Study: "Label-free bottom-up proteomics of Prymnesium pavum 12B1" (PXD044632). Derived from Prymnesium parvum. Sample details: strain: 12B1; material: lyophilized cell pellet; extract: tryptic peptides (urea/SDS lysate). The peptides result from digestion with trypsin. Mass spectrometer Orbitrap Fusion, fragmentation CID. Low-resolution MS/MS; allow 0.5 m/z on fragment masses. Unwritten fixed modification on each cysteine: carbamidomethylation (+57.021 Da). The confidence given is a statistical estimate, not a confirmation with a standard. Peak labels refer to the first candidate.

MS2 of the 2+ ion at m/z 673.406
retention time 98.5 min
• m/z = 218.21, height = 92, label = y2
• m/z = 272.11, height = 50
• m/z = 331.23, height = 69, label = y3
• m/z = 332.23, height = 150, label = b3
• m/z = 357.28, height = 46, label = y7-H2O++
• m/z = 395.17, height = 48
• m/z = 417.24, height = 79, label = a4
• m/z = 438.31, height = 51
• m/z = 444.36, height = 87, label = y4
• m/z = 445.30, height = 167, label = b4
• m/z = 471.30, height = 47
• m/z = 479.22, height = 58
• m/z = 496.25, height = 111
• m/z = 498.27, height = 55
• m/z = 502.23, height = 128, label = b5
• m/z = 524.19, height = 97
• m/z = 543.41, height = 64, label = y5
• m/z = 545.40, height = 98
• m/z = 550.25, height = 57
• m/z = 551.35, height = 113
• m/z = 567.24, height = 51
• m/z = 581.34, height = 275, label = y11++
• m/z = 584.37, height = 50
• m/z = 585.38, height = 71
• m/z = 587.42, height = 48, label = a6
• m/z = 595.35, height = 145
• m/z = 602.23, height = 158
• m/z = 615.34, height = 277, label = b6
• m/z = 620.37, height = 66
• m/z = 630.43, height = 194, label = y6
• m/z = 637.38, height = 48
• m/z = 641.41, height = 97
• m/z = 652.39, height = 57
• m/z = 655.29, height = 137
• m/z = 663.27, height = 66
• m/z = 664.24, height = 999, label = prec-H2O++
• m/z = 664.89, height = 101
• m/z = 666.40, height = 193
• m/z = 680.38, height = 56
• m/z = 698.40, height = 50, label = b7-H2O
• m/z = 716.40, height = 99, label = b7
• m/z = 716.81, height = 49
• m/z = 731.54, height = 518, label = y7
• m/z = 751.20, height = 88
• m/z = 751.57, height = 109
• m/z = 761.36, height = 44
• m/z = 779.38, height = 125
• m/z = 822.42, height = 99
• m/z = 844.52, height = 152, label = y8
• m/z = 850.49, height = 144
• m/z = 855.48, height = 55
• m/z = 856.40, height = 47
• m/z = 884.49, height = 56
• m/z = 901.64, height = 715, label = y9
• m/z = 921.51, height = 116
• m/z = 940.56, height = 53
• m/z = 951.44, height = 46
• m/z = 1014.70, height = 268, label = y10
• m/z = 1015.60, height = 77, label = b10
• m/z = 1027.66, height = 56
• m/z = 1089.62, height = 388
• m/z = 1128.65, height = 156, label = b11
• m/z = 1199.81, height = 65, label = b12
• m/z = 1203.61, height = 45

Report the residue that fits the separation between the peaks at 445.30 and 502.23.
The gap equals 56.93 and corresponds to glycine (G), which has a residue mass of 57.02.

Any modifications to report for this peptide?
Affirmative: oxidation on M3.

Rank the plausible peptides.
LAM(+15.99)LGITSVLIAK - 0.99

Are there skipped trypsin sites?
No, none.

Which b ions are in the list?
b3, b4, b5, b6, b7, b10, b11 and b12.

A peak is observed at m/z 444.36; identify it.
m/z 444.36 is identified as y4, representing the last 4 residues (LIAK), charge 1+.

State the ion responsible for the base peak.
m/z 664.24 represents prec-H2O++, namely the whole peptide after loss of water.